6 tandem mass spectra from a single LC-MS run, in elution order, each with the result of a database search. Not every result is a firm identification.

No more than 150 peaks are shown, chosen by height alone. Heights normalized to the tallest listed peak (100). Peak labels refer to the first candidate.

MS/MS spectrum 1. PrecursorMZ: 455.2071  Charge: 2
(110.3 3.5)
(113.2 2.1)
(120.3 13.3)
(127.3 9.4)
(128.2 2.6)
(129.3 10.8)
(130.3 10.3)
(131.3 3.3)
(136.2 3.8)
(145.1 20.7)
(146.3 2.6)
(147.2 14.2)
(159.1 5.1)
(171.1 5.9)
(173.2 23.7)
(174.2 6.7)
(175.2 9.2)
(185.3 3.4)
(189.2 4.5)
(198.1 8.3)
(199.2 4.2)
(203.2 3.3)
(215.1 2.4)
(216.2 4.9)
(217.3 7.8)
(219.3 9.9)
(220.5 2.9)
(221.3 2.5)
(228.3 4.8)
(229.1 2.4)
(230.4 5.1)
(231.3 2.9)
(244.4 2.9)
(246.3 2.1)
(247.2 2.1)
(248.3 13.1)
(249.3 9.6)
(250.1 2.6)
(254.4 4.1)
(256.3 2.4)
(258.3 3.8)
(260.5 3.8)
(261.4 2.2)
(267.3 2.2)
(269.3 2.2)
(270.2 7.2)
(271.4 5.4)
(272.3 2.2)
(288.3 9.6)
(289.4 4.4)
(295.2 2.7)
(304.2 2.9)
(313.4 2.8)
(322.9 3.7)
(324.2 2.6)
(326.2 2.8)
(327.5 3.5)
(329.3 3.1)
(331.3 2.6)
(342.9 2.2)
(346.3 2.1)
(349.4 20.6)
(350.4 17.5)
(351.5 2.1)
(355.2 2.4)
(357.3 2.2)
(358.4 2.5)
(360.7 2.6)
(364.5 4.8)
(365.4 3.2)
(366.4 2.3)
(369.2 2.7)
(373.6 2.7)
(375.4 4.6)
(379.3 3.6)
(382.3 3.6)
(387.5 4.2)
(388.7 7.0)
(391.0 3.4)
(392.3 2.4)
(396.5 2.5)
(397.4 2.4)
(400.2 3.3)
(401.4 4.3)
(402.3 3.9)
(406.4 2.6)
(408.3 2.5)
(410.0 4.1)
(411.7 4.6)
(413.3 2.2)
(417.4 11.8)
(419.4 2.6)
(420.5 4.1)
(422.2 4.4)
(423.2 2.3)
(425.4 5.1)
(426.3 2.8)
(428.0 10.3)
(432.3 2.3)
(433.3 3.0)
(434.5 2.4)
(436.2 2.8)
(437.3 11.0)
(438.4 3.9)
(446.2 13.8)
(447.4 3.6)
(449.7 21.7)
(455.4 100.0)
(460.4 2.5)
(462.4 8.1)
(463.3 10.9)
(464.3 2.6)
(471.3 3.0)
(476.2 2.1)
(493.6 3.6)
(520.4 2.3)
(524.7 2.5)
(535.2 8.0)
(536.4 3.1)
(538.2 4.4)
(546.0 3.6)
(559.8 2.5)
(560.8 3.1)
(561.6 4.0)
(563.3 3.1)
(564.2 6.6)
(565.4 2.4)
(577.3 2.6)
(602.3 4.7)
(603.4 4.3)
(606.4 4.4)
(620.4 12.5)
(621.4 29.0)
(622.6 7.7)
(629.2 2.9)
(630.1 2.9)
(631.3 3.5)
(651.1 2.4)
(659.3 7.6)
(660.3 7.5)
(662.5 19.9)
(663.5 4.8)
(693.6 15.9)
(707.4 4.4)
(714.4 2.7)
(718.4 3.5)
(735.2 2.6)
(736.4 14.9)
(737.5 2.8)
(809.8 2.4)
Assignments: 175.2: y1 | 288.3: y2 | 606.4: y5 | 693.6: y6 | 304.2: b3 | 735.2: b7 | 446.2: parent-H2O 2+
Possible identities:
1) TDSAC[+57.0215]SLR 90%
Elemental formula: C34H60N12O15S

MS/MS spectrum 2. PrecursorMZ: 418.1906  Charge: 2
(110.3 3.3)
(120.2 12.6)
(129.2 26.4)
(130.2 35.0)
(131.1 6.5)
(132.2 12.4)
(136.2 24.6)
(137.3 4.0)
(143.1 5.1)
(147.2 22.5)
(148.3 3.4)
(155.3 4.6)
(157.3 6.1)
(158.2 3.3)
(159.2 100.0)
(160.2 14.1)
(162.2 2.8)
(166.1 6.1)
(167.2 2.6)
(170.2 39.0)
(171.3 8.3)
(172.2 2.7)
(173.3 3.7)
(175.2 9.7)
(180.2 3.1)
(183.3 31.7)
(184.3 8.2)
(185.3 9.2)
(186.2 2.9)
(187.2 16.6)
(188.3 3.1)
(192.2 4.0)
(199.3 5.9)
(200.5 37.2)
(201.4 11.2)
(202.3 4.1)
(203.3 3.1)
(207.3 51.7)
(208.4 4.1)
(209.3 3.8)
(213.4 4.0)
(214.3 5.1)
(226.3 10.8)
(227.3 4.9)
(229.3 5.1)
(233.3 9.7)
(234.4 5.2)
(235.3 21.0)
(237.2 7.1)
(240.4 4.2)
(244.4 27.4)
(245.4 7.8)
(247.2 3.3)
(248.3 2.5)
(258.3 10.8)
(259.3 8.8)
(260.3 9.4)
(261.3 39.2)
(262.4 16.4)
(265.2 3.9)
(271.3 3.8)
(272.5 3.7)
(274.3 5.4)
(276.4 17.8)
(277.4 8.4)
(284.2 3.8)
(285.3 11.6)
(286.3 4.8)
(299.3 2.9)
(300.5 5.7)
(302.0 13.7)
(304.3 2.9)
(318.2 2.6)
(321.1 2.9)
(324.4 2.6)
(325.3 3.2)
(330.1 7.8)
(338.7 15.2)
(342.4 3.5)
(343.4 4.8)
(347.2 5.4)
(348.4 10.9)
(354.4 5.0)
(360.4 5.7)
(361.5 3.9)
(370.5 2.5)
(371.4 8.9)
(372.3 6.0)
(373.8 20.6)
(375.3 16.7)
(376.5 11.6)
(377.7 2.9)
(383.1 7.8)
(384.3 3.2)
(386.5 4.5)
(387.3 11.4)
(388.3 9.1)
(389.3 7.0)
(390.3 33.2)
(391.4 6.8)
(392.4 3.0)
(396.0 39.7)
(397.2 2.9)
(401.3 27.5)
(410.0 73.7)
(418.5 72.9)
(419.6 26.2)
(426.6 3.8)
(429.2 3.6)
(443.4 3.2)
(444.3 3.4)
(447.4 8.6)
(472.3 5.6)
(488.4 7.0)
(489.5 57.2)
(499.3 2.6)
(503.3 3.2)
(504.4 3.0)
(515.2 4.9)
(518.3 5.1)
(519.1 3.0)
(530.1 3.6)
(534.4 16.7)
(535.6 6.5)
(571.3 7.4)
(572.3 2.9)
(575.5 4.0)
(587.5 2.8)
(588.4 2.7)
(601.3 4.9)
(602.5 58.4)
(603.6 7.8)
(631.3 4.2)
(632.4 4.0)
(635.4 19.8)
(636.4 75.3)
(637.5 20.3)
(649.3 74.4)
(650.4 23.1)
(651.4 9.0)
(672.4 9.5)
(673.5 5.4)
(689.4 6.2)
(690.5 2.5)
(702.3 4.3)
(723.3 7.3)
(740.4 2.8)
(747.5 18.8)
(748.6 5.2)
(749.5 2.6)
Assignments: 147.2: y1 | 261.3: y2 | 348.4: y3 | 534.4: y5 | 649.3: y6 | 187.2: b2 | 488.4: b5 | 689.4: b7 | 129.2: y1-H2O | 284.2: b3-H2O | 672.4: b7-NH3 | 159.2: a2 | 650.4: y6 isotope | 673.5: b7-NH3 isotope | 690.5: b7 isotope
Possible identities:
1) SVDEGSNK 90%
Elemental formula: C32H54N10O16

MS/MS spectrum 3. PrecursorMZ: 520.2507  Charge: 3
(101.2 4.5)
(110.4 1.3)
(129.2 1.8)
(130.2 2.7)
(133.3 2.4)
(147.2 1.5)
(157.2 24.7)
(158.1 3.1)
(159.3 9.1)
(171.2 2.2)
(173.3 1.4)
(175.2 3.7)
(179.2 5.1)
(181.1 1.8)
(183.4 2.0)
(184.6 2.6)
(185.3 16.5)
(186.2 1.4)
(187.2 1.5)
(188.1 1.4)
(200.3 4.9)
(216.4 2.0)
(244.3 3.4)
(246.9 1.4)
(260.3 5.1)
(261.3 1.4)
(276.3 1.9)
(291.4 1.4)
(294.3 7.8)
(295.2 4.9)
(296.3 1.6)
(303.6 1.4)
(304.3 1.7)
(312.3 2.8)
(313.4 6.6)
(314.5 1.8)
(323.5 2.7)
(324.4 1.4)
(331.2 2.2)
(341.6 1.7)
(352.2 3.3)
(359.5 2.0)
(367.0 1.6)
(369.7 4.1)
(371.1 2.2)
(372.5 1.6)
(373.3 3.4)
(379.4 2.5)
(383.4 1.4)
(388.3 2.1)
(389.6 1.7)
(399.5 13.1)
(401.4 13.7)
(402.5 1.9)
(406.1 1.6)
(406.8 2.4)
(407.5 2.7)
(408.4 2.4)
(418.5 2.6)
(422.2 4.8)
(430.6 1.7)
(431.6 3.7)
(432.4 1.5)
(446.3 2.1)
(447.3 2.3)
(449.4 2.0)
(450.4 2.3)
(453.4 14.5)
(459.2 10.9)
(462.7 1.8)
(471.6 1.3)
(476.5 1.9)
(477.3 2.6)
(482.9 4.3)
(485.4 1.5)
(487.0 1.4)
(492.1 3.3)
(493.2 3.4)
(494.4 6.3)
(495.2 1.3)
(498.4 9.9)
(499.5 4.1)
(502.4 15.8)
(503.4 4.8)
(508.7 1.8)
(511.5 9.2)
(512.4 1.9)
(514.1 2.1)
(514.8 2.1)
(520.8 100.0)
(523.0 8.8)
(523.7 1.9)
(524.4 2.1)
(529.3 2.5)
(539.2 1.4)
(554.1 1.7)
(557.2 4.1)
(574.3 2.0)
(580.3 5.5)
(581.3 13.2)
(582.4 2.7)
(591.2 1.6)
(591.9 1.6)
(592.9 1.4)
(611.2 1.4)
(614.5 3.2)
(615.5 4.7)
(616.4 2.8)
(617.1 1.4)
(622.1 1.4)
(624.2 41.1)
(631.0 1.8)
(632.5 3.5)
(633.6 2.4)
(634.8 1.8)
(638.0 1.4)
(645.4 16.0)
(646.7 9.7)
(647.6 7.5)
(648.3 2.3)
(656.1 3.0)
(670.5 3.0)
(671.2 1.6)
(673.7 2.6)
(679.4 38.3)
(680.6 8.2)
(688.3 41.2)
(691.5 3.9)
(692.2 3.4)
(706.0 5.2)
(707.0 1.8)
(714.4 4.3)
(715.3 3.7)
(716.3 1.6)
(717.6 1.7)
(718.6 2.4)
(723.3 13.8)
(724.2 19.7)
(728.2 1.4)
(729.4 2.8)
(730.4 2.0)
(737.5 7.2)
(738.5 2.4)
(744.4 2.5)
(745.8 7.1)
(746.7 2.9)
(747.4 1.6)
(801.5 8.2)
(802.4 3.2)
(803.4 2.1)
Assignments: 175.2: y1 | 724.2: y13 2+ | 498.4: b5 | 645.4: b6 | 422.2: b8 2+ | 185.3: y3 2+ or b4 2+ | 624.2: y11 2+ or b12 2+ | 499.5: b5 isotope
Possible identities:
1) [-17.0265]-QVTGEM[+15.9949]TPPLHGHR 40%

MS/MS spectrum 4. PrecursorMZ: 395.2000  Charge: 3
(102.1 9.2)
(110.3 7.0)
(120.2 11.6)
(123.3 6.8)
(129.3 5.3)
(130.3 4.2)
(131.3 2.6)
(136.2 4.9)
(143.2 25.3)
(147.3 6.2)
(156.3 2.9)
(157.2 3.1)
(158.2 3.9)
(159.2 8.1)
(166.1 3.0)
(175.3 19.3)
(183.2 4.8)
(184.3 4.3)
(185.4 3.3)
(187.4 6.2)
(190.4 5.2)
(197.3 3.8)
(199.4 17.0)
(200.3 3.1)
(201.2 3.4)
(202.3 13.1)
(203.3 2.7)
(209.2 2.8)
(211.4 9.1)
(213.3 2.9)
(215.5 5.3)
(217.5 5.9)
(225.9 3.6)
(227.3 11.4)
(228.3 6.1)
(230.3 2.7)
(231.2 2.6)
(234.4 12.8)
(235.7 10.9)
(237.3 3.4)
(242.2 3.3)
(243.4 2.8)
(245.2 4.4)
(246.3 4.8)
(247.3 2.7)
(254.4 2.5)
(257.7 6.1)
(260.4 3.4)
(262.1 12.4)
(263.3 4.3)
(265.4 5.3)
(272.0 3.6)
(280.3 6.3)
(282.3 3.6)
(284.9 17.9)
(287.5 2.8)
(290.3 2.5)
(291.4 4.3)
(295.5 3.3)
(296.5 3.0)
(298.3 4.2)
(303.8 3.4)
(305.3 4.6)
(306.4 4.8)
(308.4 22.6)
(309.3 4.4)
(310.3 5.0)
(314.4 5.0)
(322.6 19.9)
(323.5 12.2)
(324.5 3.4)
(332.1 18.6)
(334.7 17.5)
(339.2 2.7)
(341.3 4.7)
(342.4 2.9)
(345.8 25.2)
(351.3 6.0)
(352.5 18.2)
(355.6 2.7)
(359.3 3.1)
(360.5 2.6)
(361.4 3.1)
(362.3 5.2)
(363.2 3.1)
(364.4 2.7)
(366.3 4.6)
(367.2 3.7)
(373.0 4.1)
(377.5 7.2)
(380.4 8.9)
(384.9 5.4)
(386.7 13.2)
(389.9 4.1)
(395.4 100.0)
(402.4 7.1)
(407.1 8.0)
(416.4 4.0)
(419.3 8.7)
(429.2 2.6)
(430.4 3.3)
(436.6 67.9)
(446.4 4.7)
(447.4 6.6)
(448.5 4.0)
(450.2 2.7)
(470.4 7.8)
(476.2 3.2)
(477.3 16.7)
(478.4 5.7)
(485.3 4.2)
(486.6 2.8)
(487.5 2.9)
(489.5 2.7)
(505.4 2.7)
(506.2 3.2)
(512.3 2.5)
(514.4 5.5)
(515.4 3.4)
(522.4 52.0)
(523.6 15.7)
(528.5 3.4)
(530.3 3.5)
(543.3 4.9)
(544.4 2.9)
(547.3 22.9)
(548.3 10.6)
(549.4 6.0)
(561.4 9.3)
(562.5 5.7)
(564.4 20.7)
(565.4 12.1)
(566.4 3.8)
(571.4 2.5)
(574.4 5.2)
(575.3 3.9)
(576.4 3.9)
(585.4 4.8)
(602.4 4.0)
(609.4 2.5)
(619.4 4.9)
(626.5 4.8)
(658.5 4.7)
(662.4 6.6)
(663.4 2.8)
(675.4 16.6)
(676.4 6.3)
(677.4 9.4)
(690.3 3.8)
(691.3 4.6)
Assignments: 175.3: y1 | 402.4: y3 | 662.4: y5 | 407.1: b4 | 522.4: b5 | 102.1: a1 | 332.1: y5 2+ or b3-H2O | 120.2: F immonium | 663.4: y5 isotope
Possible identities:
1) EYGGDFLRAR 99%
Elemental formula: C52H78N16O16

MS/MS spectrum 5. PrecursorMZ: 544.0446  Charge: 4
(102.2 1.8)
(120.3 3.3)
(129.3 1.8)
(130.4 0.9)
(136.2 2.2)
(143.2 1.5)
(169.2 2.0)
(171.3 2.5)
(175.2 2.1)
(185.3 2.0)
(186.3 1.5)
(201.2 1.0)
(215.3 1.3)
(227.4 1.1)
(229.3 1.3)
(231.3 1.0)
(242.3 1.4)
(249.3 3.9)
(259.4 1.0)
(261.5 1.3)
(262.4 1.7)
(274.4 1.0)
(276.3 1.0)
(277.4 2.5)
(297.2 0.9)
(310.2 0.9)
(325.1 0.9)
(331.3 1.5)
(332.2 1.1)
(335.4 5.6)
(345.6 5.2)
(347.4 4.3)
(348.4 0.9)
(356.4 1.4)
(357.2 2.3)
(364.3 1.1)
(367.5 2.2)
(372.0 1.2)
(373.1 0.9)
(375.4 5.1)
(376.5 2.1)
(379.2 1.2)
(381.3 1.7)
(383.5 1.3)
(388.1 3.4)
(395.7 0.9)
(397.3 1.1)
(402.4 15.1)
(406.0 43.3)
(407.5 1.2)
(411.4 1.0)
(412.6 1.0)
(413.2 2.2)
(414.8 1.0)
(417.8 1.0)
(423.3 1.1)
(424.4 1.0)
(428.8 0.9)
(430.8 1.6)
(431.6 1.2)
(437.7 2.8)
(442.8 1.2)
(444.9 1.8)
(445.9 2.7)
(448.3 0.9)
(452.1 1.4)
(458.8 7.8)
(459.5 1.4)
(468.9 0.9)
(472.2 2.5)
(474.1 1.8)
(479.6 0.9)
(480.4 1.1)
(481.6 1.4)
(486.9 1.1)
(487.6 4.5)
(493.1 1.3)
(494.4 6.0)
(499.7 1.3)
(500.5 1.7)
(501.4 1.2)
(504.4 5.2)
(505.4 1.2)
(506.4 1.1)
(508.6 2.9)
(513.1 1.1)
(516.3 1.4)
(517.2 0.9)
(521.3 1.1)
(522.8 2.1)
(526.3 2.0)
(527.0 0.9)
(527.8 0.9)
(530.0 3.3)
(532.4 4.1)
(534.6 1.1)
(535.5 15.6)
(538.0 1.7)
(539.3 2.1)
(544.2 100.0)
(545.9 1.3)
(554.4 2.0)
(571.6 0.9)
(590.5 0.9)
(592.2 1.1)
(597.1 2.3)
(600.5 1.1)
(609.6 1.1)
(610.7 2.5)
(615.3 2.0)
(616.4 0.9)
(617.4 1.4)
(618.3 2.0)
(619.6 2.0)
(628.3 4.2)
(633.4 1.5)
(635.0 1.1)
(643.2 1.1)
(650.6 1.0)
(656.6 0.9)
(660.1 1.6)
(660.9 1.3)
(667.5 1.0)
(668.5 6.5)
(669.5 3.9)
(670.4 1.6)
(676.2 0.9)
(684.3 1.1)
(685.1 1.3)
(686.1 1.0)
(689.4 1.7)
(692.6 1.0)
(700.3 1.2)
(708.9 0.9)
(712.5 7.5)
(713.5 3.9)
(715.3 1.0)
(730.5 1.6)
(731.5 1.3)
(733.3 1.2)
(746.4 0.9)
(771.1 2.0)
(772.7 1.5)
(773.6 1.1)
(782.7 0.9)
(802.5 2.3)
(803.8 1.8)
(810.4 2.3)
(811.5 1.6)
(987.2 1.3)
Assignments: 689.4: y7 | 345.6: y7 2+ | 402.4: y8 2+ | 628.3: b7 | 494.4: b10 2+
Possible identities:
1) IQNAGGSVM[+15.9949]IQRVNGSLAVSR 90%
Elemental formula: C89H157N31O30S

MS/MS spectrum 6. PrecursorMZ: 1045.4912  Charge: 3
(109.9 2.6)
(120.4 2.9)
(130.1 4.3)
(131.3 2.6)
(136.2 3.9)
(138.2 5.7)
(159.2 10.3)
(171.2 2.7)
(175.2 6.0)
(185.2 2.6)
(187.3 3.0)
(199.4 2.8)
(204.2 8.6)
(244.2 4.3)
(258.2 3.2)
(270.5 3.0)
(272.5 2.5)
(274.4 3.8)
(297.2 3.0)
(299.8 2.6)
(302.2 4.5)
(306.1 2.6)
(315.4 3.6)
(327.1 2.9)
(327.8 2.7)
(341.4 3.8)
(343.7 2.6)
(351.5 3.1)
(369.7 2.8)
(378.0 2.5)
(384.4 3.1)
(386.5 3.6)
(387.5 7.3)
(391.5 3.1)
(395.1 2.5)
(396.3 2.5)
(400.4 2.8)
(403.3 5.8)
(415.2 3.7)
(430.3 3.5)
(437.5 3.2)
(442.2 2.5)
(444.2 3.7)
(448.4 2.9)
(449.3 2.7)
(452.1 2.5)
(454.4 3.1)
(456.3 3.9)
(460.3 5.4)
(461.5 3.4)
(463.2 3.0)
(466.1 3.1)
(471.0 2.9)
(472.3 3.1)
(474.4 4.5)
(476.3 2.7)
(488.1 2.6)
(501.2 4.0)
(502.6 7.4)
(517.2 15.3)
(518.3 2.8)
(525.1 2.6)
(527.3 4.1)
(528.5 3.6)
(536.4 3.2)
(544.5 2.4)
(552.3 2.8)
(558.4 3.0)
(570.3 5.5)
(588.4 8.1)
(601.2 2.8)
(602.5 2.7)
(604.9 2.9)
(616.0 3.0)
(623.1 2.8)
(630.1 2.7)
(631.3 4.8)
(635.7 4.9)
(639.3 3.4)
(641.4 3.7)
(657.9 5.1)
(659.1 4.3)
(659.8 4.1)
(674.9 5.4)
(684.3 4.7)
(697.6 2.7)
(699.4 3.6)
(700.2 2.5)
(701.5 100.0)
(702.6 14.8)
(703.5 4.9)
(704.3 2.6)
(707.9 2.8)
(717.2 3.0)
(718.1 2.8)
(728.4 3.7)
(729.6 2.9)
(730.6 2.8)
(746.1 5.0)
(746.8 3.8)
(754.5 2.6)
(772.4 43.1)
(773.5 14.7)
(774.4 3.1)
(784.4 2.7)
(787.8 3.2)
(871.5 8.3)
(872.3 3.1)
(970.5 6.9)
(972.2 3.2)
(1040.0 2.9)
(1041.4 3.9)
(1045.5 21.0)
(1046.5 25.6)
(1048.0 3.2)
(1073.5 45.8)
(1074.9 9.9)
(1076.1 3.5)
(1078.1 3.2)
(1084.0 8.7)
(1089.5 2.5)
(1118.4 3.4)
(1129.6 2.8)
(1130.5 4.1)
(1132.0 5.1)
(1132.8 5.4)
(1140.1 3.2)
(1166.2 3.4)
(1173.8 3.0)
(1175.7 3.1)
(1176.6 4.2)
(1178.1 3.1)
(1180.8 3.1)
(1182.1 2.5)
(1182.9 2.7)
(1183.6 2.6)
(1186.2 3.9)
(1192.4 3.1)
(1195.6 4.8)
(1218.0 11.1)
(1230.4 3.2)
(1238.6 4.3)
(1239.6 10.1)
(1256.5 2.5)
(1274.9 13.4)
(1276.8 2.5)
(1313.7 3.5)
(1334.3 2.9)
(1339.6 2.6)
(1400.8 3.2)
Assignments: 175.2: y1 | 517.2: y5 | 701.5: y7 | 772.4: y8 | 871.5: y9 | 1073.5: y21 2+ | 460.3: b4 | 588.4: b5 | 1218.0: b23 2+ | 754.5: y8-H2O | 641.4: b6-H2O | 518.3: y5 isotope | 702.6: y7 isotope | 773.5: y8 isotope | 872.3: y9 isotope
Possible identities:
1) ASWDQASMLPPHAVEDDGWAVVAPSPSSAR 99%
Elemental formula: C137H204N38O45S

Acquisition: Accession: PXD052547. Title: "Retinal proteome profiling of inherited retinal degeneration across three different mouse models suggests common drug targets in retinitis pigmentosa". Species: Mus musculus. Conditions of this sample: material: retina; genotype: RhoP23H/WT heterozygous; health: retinitis pigmentosa model (autosomal dominant). The sample was digested using trypsin. Spectra were acquired by HCD fragmentation; the instrument was Orbitrap Fusion Lumos. The fragment scans are low resolution (about ±0.5 m/z).